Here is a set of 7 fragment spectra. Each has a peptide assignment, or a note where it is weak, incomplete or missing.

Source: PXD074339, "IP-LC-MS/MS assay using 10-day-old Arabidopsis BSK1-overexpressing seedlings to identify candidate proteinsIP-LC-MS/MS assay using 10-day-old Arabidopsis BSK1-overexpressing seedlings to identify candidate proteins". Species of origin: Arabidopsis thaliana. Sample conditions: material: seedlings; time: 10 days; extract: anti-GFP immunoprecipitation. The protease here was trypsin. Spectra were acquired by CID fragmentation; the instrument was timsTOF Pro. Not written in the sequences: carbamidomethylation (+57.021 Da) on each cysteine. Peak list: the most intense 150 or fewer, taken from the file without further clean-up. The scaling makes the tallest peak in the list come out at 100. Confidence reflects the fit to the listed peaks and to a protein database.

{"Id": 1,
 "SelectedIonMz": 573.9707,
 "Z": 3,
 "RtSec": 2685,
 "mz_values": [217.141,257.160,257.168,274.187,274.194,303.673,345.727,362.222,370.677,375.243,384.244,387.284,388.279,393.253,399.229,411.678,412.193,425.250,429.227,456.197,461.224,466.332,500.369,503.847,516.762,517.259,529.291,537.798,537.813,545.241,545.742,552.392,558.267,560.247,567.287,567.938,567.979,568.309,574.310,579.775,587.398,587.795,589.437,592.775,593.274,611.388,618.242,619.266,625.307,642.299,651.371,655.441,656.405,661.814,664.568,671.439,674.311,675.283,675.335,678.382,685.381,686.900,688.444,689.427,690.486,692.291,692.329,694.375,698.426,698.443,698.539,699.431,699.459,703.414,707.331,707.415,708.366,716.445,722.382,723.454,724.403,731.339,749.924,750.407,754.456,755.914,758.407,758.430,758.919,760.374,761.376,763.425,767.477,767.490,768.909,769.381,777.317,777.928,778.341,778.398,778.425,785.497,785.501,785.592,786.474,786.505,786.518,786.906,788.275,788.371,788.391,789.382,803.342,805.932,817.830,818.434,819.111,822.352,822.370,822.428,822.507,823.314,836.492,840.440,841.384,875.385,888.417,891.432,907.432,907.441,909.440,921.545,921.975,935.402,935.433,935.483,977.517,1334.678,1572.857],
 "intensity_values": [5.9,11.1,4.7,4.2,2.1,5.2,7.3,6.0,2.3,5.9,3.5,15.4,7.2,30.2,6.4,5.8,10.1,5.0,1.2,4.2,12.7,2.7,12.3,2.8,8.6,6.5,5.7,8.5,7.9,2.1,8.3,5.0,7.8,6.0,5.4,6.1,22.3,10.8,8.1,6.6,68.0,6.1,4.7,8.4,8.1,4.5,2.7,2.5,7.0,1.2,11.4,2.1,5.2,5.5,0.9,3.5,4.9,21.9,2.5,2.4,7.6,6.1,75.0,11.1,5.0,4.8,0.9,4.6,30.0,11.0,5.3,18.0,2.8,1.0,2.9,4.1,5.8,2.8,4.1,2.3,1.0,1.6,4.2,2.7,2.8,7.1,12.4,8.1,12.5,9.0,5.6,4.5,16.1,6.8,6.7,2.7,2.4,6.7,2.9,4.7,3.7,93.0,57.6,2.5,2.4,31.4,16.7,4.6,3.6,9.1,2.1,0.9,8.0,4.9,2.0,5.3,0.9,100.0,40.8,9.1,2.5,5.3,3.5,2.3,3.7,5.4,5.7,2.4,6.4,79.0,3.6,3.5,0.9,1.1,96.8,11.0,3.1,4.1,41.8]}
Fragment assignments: 257.160 is y2-NH3, 274.187 is y2, 384.244 is y7-H2O++, 393.253 is y7++, 399.229 is internal LPTS, 411.678 is b8++, 500.369 is y4, 558.267 is b11-H2O++, 567.979 is precursor-H2O+++, 568.309 is precursor-H2O+++ M+1, 587.398 is y5, 611.388 is internal PTSLLV, 688.444 is y6, 758.430 is y14++, 767.477 is y7-H2O, 777.928 is y15-H2O++, 778.425 is y15-H2O++ M+1, 785.497 is y7, 822.352 is b8, 907.441 is a9, 935.433 is b9, 1572.857 is y15
Assignment: FGGSRDSDLPTSLLVR (confidence 0.90)
Elemental formula: C74H122N22O25
Monoisotopic mass: 1718.8951 Da
Mass error: -2.8 ppm

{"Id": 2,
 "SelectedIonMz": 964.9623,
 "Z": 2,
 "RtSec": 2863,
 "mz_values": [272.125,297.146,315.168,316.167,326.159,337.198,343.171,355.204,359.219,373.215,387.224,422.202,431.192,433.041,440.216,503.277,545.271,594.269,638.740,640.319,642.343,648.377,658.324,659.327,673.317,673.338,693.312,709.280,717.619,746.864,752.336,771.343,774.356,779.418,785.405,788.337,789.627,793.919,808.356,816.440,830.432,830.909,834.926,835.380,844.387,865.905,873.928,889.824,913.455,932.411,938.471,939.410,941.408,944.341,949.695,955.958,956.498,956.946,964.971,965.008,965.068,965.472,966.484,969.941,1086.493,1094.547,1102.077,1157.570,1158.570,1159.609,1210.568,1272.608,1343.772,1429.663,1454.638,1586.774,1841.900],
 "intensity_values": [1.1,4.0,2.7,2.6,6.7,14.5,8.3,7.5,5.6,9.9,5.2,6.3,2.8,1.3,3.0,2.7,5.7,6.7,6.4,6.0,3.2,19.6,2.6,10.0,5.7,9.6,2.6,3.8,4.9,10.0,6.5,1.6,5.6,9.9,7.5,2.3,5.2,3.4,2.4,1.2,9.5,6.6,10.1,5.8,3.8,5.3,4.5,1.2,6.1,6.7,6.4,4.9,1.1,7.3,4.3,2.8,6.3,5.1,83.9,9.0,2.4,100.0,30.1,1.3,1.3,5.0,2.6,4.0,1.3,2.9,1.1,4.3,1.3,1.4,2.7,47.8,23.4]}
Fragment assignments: 272.125 is b3, 315.168 is a4, 316.167 is internal PAF, 343.171 is b4, 355.204 is y3-H2O, 373.215 is y3, 422.202 is b5-H2O, 440.216 is b5, 640.319 is b7-H2O, 648.377 is y5, 658.324 is b7, 779.418 is y6, 955.958 is precursor-H2O++, 964.971 is precursor++, 965.472 is precursor++ M+1, 1586.774 is y13, 1841.900 is y16
Assignment: SPSAPAFDYDVMFKEPK (confidence 0.99)
Elemental formula: C89H129N19O27S
Monoisotopic mass: 1927.9026 Da
Mass error: +3.9 ppm

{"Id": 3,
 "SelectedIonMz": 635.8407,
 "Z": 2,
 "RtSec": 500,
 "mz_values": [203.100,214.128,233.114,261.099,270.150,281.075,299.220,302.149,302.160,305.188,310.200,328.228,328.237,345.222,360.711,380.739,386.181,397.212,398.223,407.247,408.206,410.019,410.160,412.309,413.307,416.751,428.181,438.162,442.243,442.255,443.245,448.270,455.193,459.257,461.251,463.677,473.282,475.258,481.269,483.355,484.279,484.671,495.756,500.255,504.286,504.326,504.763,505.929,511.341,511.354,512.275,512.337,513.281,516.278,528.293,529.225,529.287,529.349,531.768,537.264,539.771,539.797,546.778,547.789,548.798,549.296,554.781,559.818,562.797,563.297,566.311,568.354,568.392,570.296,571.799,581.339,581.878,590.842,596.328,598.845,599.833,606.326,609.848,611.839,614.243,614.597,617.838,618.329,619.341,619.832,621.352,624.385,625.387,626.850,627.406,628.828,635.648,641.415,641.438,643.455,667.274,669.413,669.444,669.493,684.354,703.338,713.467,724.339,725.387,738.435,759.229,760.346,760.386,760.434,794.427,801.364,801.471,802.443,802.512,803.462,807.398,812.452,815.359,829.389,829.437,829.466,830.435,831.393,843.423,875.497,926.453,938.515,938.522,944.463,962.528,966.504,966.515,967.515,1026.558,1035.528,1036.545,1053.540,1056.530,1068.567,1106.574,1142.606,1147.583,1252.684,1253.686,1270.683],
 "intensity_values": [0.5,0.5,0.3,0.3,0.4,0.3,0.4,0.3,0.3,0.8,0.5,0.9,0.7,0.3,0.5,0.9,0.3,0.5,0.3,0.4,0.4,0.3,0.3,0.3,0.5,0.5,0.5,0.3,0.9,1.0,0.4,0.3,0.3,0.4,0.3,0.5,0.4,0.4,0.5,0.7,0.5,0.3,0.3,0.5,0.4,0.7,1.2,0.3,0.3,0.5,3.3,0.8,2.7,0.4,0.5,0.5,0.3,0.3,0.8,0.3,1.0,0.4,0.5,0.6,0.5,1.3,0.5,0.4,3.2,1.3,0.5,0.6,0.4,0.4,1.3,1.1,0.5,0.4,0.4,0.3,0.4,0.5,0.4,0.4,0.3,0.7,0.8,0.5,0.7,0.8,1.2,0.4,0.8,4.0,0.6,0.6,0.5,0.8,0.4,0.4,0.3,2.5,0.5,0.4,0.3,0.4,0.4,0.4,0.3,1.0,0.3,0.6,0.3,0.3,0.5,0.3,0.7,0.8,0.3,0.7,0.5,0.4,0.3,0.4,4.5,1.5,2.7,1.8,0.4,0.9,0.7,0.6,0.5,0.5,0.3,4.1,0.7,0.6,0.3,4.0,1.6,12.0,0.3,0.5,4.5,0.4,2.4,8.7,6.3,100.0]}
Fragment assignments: 214.128 is b2, 299.220 is a3, 305.188 is y3, 442.243 is y4, 443.245 is y4 M+1, 511.341 is b5, 529.287 is y10++, 562.797 is b11++, 563.297 is b11++ M+1, 568.354 is b6, 626.850 is precursor-H2O++, 641.415 is a7, 669.413 is b7, 703.338 is y6, 760.346 is y7, 829.437 is b8, 830.435 is b8 M+1, 831.393 is y8, 926.453 is y9-H2O, 938.515 is a9, 944.463 is y9, 966.504 is b9, 967.515 is b9 M+1, 1035.528 is b10-H2O, 1053.540 is b10, 1106.574 is b11-H2O, 1270.683 is precursor
Assignment: GRILAGTCHSAK (confidence 0.90)
Elemental formula: C52H91N19O16S
Monoisotopic mass: 1269.6612 Da
Mass error: +4.4 ppm

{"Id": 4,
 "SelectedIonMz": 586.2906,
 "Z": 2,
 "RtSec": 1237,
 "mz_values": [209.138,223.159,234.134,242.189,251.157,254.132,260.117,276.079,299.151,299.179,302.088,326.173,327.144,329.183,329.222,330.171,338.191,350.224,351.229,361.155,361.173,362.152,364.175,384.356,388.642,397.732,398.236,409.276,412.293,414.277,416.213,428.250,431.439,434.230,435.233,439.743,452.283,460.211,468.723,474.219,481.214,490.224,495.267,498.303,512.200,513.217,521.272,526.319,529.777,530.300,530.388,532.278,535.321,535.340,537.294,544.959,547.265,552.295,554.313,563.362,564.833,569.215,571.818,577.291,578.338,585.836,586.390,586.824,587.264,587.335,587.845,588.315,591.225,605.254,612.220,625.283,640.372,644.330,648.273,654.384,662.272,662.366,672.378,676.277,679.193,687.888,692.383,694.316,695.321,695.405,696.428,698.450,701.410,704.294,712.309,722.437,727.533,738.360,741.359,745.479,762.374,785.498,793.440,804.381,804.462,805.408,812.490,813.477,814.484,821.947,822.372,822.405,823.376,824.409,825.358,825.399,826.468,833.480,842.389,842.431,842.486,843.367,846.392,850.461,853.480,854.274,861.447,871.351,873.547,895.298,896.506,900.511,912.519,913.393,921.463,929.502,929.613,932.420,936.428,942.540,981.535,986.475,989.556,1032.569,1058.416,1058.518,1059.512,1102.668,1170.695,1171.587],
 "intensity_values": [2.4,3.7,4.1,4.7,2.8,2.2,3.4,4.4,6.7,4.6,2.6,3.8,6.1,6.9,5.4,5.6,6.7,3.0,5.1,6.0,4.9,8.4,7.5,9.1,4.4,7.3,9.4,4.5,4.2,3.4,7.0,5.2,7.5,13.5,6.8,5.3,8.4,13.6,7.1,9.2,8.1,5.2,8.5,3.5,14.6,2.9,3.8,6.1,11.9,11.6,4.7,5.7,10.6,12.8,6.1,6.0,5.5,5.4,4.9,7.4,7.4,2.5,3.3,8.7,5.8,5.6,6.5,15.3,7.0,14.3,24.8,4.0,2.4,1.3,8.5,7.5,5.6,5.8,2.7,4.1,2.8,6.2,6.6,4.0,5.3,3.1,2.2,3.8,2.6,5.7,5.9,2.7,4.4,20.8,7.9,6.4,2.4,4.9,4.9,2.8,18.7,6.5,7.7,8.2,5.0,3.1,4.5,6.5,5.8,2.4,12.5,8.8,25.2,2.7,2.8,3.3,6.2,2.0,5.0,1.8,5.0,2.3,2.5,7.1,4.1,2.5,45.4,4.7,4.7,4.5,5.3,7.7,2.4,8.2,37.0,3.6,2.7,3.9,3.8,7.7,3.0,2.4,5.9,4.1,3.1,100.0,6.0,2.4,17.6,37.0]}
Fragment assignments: 223.159 is a2, 329.183 is y3-H2O, 330.171 is y3-NH3, 350.224 is b3, 416.213 is y4-H2O, 434.230 is y4, 435.233 is y4 M+1, 468.723 is b8-H2O++, 577.291 is precursor-H2O++, 625.283 is b5, 644.330 is y6-H2O, 738.360 is b6, 822.372 is y7, 825.399 is b7, 936.428 is b8-H2O
Assignment: IHVCDISEAK (confidence 0.80)

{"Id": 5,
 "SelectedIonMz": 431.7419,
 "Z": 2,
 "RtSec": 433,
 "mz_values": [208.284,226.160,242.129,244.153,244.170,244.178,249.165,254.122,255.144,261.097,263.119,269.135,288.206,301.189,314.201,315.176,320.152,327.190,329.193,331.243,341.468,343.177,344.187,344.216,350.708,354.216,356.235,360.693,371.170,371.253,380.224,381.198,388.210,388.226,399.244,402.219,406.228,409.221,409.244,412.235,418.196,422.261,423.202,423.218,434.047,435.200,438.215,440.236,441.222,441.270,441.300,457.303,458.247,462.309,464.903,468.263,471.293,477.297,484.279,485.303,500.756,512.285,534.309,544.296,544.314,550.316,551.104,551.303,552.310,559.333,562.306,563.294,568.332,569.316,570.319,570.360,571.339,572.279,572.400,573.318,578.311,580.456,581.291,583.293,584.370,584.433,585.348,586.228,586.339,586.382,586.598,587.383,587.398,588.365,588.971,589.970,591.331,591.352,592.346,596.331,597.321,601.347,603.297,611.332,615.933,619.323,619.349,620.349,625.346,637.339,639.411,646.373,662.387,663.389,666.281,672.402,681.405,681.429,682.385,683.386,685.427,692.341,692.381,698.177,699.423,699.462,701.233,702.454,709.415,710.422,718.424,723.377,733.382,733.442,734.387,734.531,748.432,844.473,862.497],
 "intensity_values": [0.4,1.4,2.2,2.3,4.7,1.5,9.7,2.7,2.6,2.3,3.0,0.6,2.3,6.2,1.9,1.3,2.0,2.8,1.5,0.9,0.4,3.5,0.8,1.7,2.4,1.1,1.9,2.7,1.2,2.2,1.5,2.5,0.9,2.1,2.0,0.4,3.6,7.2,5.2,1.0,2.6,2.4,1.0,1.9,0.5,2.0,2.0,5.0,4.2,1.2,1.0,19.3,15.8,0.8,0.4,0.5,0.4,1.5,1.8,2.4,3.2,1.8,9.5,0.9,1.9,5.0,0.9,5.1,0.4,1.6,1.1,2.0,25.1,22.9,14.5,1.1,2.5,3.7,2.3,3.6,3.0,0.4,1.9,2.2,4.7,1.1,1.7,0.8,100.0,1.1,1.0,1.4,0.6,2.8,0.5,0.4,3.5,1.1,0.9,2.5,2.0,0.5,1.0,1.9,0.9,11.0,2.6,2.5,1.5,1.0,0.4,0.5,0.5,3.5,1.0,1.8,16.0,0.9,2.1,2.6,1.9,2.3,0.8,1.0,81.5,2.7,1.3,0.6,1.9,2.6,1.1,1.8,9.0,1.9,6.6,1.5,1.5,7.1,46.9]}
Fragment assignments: 226.160 is y2-H2O, 244.170 is y2, 249.165 is a2, 301.189 is y3, 343.177 is internal ERG, 457.303 is y4, 534.309 is a4, 544.296 is b4-H2O, 562.306 is b4, 568.332 is y5-H2O, 569.316 is y5-NH3, 570.319 is y5-NH3 M+1, 586.339 is y5, 591.331 is a5, 619.323 is b5, 681.405 is y6-H2O, 682.385 is y6-NH3, 699.423 is y6
Assignment: YIERGPK (confidence 0.85)
Elemental formula: C39H63N11O11
Monoisotopic mass: 861.4709 Da
Mass error: -1.9 ppm

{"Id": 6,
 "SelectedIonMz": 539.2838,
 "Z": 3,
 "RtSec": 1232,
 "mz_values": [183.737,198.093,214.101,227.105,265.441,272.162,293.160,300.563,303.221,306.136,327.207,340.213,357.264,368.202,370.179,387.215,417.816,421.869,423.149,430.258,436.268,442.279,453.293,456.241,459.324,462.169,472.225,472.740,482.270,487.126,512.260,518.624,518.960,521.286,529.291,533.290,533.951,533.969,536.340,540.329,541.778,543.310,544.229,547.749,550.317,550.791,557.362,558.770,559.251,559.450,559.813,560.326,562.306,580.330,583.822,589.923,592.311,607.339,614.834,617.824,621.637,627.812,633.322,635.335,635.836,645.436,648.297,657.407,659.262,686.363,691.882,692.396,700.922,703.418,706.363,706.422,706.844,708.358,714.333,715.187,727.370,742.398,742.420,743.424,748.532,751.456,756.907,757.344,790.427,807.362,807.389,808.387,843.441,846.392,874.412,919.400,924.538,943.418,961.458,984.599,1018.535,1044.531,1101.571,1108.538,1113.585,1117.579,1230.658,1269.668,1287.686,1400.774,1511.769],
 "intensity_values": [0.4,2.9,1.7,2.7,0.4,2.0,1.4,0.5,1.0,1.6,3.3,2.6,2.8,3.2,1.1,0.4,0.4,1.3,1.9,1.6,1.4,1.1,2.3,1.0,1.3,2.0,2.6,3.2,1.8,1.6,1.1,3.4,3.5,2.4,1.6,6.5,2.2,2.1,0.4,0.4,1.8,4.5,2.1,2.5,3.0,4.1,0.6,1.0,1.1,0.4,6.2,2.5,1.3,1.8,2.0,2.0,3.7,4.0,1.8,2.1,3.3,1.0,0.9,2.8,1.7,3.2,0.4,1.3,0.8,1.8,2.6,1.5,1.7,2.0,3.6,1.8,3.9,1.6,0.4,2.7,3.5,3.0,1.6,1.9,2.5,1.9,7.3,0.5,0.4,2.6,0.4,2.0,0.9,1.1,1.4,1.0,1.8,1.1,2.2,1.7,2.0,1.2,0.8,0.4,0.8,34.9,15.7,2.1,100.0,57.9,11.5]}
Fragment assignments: 198.093 is b2-H2O, 303.221 is y2, 327.207 is internal GIGV, 368.202 is b4-H2O, 459.324 is y3, 472.740 is y7-NH3++, 482.270 is b5-NH3, 533.290 is precursor-H2O+++, 635.335 is y11-H2O++, 635.836 is y11-H2O++ M+1, 686.363 is y5-NH3, 691.882 is y12-H2O++, 1117.579 is y9, 1230.658 is y10, 1269.668 is y11-H2O, 1287.686 is y11, 1400.774 is y12
Assignment: NTIGIGVEEEDRKR (confidence 0.90)
Elemental formula: C66H114N22O25
Monoisotopic mass: 1614.8325 Da
Mass error: -1.8 ppm

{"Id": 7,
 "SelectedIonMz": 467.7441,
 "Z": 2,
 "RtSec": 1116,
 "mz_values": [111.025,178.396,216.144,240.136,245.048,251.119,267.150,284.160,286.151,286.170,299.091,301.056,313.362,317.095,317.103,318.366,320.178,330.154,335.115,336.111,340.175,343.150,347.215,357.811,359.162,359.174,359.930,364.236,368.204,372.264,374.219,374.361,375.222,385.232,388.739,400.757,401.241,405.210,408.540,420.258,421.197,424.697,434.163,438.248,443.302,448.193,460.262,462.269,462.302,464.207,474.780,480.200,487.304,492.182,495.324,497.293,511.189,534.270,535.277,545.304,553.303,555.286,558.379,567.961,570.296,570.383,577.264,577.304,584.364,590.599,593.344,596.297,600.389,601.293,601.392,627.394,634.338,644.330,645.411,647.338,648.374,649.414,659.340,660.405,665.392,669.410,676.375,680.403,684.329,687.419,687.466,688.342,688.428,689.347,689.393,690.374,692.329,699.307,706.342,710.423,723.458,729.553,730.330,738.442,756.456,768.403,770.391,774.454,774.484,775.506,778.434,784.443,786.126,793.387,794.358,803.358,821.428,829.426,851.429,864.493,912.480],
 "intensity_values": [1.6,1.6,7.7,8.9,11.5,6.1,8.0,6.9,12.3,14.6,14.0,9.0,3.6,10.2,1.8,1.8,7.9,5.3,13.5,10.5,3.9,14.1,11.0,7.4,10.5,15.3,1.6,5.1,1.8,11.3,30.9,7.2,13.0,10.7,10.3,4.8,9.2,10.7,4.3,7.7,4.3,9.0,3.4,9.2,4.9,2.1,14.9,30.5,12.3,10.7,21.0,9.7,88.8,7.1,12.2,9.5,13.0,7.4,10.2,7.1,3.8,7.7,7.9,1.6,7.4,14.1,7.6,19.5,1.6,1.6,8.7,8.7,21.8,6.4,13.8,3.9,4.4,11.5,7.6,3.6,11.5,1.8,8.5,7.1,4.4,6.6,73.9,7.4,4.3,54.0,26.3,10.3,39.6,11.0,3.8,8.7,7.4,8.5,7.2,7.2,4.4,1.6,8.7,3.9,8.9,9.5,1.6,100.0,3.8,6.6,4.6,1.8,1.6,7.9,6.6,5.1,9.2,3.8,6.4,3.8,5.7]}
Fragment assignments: 286.151 is y2-NH3, 317.095 is b3-H2O, 374.219 is y3, 375.222 is y3 M+1, 401.241 is internal SSLL, 448.193 is b4, 487.304 is y4, 600.389 is y5, 601.392 is y5 M+1, 669.410 is y6-H2O, 687.419 is y6, 688.428 is y6 M+1, 774.454 is y7
Assignment: CSSLLAQR (confidence 0.99)
Elemental formula: C37H67N13O13S
Monoisotopic mass: 933.4702 Da
Mass error: +3.7 ppm